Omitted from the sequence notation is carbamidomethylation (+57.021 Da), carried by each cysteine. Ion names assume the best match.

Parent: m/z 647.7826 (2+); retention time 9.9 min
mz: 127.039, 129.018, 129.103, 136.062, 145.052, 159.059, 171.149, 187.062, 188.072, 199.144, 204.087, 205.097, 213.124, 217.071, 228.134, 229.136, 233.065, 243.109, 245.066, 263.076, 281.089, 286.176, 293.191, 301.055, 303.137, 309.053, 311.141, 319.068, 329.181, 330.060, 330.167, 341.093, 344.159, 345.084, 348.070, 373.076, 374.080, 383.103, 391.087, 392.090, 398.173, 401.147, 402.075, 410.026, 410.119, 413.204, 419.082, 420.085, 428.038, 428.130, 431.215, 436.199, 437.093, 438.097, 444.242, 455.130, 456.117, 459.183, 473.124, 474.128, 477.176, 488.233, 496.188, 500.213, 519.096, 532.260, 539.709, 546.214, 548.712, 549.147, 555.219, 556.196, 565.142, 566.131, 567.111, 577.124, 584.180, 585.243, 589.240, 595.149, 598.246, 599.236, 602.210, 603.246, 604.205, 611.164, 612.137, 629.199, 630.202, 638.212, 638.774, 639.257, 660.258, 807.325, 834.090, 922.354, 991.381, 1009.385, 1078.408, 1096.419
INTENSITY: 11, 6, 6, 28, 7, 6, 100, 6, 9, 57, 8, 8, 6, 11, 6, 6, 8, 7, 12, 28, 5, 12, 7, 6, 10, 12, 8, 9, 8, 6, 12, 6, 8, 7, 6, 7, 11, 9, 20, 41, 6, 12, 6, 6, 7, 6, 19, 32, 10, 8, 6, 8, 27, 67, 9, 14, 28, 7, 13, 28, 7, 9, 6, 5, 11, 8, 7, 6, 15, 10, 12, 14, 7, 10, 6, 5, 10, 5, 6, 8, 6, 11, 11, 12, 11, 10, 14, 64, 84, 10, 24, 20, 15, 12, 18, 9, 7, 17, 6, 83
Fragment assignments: y2 at 243.109; y3 at 344.159; y4 at 459.183; y5 at 546.214; y6 at 660.258; y7 at 807.325; y8 at 922.354; y9 at 1009.385; y10 at 1096.419; y10++ at 548.712; y11++ at 598.246; b2 at 199.144; b3 at 286.176; b5 at 488.233; y9-H2O at 991.381; y9-H2O++ at 496.188; y10-H2O at 1078.408; y10-H2O++ at 539.709; y11-H2O++ at 589.240; a2 at 171.149; precursor-H2O++ at 638.774
Leading candidate: VVSSDFNSDTHS [99%]
Molecular formula: C53H79N15O23
Calculated mass: 1293.5473 Da
Precursor mass error: +2.6 ppm
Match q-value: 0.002
Protein match: Glyceraldehyde-3-phosphate dehydrogenase (GAPDH, P04406)
Location: 281-292
Species: Homo sapiens

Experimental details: Species sampled: Homo sapiens. Sample details: strain: A375; material: melanoma cells; extract: MHC class I immunopeptides (mild acid elution); method: Orbitrap Astral, data dependent acquisition. Proteolytic digestion was not part of the sample preparation. Method used for fragmentation: HCD.